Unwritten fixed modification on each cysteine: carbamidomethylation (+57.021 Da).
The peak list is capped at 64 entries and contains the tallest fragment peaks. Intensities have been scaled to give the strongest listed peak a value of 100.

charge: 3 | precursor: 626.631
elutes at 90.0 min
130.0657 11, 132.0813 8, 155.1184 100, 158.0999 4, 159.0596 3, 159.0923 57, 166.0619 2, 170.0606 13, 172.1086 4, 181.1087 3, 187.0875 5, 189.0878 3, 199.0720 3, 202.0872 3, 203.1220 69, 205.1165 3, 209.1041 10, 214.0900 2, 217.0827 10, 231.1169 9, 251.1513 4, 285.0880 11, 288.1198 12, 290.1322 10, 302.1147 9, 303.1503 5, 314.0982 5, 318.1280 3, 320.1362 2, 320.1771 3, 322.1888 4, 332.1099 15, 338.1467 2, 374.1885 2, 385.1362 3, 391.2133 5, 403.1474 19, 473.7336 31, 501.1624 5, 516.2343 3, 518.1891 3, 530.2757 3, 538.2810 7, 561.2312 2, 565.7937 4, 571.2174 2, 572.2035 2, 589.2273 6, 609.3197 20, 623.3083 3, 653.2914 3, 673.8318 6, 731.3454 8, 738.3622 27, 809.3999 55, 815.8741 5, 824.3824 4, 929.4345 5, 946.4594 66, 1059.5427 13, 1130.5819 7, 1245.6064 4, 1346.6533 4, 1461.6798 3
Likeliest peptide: VMWDTDAIHAEAFAMR(me)
Match probability: 90%
Chemical formula: C83H124N22O24S2 | Calculated mass: 1876.8600 Da | Matched intensity: 74% | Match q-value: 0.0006 | Precursor neutral mass: 1876.871 Da
Assignments:
320.1771 y2
391.2133 y3
538.2810 y4
609.3197 y5
738.3622 y6
809.3999 y7
946.4594 y8
473.7336 y8²⁺
1059.5427 y9
530.2757 y9²⁺
1130.5819 y10
565.7937 y10²⁺
1245.6064 y11
623.3083 y11²⁺
1346.6533 y12
673.8318 y12²⁺
1461.6798 y13
731.3454 y13²⁺
824.3824 y14²⁺
231.1169 b2
172.1086 y1-NH3
303.1503 y2-NH3
374.1885 y3-NH3
929.4345 y8-NH3
815.8741 y14-NH3²⁺
203.1220 a2
181.1087 internal HA-CO
189.0878 internal DT-CO
199.0720 internal DT-H2O
209.1041 internal HA
217.0827 internal DT
251.1513 internal IH
288.1198 internal TDA
290.1322 internal MW-CO
302.1147 internal WD
314.0982 internal DTD-H2O
318.1280 internal MW
320.1362 internal HAE-H2O
322.1888 internal AIH
332.1099 internal DTD
338.1467 internal HAE
403.1474 internal DTDA
518.1891 internal WDTD
159.0923 Imm-W

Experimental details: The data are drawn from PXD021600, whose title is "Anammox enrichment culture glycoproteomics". Species listed for the study: Candidatus Kuenenia stuttgartensis and Candidatus Brocadia sapporoensis. The sample: material: enrichment culture biomass. The digest was prepared with trypsin. Spectra were recorded on Q Exactive using HCD fragmentation.